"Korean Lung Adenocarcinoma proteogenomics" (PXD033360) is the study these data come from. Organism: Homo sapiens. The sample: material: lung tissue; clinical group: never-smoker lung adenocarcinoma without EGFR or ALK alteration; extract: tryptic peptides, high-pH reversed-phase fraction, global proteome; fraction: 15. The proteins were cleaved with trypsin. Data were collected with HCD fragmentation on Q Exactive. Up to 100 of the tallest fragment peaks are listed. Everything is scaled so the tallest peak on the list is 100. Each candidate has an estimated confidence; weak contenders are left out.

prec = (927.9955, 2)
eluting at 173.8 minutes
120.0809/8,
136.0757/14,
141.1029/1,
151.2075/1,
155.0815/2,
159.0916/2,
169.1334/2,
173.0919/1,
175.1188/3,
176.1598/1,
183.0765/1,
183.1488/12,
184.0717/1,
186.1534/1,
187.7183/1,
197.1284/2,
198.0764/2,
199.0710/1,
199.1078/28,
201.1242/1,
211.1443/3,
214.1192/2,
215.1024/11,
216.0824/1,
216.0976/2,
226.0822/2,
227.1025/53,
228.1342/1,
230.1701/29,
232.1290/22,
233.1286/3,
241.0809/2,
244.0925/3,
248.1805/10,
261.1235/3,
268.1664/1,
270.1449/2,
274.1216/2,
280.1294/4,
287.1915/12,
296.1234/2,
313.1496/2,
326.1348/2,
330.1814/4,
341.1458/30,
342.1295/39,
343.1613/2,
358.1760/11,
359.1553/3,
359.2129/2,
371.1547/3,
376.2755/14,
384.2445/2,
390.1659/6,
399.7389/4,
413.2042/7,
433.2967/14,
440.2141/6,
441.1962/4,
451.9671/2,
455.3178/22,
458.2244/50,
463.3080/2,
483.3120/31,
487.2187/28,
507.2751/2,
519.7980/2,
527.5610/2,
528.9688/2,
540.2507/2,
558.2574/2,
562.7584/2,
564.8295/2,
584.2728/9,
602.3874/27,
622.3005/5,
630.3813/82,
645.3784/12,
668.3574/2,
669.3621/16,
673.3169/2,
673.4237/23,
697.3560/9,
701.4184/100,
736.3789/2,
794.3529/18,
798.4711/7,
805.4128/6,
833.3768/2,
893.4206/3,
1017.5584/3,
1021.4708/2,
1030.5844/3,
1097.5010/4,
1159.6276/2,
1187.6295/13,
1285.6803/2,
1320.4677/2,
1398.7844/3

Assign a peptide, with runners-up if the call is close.
1. [TMT6plex]-GPVFAPPYEPLPENV | 99%

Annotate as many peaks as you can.
701.4184 [b5], 630.3813 [b4], 227.1025 [internal EP], 458.2244 [y4], 483.3120 [b3], 341.1458 [internal PEN], 230.1701 [whole tag], 487.2187 [internal PPYE], 199.1078 [internal EP-CO], 602.3874 [a4], 673.4237 [a5], 455.3178 [a3], 232.1290 [y2], 136.0757 [immonium Y], 1187.6295 [b9], 183.1488 [internal PL-CO], 287.1915 [b1], 358.1760 [internal PPY], 215.1024 [y2-NH3], 584.2728 [internal PPYEP], 697.3560 [internal PPYEPL], 120.0809 [immonium F], 798.4711 [b6], 440.2141 [y4-H2O], 390.1659 [internal PYE], 441.1962 [y4-NH3], 261.1235 [internal PY], 211.1443 [internal PL], 233.1286 [internal PY-CO], 244.0925 [internal EN], 1159.6276 [a9], 343.1613 [y3-H2O], 384.2445 [b2], 226.0822 [internal EN-H2O], 169.1334 [internal PV-CO], 668.3574 [y6], 216.0976 [internal EN-CO], 214.1192 [y2-H2O], 197.1284 [internal PV]

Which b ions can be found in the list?
b1, b2, b3, b4, b5, b6 and b9.